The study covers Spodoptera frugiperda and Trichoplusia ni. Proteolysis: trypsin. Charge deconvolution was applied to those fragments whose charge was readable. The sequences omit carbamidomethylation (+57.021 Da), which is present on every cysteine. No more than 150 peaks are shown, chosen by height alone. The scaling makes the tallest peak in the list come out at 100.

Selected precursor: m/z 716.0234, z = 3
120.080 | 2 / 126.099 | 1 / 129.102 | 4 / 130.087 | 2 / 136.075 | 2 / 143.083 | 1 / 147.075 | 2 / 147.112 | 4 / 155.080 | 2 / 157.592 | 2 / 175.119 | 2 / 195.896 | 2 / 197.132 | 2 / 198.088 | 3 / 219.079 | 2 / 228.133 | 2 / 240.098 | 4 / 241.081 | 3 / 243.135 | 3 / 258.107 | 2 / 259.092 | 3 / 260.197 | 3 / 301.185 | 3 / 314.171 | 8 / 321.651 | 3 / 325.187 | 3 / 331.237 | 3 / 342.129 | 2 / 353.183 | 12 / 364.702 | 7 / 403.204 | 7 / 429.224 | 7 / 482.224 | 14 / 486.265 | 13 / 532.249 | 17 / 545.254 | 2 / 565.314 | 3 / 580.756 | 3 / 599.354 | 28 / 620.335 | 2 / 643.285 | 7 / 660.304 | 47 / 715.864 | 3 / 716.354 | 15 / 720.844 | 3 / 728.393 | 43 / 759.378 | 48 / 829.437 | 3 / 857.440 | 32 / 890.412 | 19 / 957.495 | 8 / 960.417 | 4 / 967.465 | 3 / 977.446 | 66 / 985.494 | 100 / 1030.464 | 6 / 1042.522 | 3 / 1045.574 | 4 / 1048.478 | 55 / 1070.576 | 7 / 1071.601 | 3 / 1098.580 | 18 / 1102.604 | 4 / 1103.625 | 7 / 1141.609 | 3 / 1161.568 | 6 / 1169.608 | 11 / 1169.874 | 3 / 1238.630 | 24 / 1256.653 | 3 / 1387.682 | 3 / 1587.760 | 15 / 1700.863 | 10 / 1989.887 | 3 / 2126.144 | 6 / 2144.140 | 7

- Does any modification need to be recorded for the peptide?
  No.

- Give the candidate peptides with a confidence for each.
  RVTELEEQLASMVQENNR, 99%

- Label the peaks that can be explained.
  120.080 b2-NH3²⁺, 175.119 y1, 219.079 internal SM, 228.133 internal VQ, 240.098 internal EQ-H2O, 241.081 internal EE-H2O, 243.135 internal EL, 258.107 internal EQ, 259.092 internal EE, 321.651 y5-H2O²⁺, 364.702 b6²⁺, 403.204 y3, 429.224 b7²⁺, 486.265 b4, 532.249 y4, 599.354 b5, 643.285 y5-NH3, 660.304 y5, 728.393 b6, 759.378 y6, 829.437 a7, 857.440 b7, 890.412 y7, 957.495 a8, 960.417 y8-NH3, 977.446 y8, 985.494 b8, 1030.464 y9-H2O, 1048.478 y9, 1098.580 b9, 1161.568 y10, 1169.608 b10, 1238.630 b11-H2O, 1256.653 b11, 1387.682 b12

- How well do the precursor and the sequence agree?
  0.0 ppm, based on a calculated m/z of 716.0234.

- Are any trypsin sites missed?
  Number missed: 1, directly after R1.